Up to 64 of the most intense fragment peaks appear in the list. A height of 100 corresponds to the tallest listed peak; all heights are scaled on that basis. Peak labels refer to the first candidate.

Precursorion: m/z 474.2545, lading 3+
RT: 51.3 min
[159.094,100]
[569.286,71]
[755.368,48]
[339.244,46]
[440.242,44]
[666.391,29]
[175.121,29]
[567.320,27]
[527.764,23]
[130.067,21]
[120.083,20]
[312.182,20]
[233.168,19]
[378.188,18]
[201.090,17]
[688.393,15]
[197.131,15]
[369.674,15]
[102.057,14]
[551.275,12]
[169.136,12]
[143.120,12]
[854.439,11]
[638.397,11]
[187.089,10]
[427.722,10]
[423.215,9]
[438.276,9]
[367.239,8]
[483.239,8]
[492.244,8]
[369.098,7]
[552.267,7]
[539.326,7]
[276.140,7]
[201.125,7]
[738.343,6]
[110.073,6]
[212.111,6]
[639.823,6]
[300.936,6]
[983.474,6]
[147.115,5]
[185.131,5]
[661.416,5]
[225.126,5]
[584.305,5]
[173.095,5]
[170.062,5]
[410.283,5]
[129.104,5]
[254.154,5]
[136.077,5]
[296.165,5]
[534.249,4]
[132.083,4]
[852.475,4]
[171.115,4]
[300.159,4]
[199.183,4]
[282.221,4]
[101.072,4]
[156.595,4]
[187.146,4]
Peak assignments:
101.072 immonium Q
102.057 immonium E
110.073 immonium H
143.120 a2
156.595 y2++
159.094 immonium W
169.136 internal LT(-h2o)-CO
171.115 b2
173.095 internal AE-CO
175.121 y1
185.131 internal LA
197.131 internal LT(-h2o)
201.090 internal AE
212.111 y3-NH3++
254.154 b3
276.140 y4-H2O++
300.159 internal AEV
312.182 y2
339.244 a4
367.239 b4
369.674 y5-NH3++
378.188 y5++
410.283 a5
423.215 y3-NH3
427.722 y6++
438.276 b5
440.242 y3
483.239 y7-H2O++
492.244 y7++
527.764 y8++
539.326 a6
551.275 y4-H2O
567.320 b6
569.286 y4
584.305 y9++
638.397 a7
666.391 b7
738.343 y5-NH3
755.368 y5
852.475 b8
854.439 y6
983.474 y7
Top candidate: GLT(-h2o)LAEVWEQHR (confidence 0.90)
Modifications: dehydration on T3 | Chemical formula: C64H97N19O18 | Calculated mass: 1419.7259 Da | Error: +11.1 ppm | Intensity explained: 80% | Backbone bonds with an ion: 10 of 11 | Measured neutral mass: 1419.742 Da | Residues the ladder does not order: G1-L2

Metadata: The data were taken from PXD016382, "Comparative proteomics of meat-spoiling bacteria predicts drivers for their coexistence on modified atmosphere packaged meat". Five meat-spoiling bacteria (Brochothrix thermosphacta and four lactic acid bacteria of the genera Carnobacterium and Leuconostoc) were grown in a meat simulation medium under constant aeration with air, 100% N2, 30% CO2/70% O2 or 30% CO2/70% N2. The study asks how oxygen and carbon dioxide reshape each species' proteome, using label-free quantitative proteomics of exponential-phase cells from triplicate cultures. Peptides were generated by digestion with trypsin. The instrument was Q Exactive HF-X, and the fragmentation method was HCD.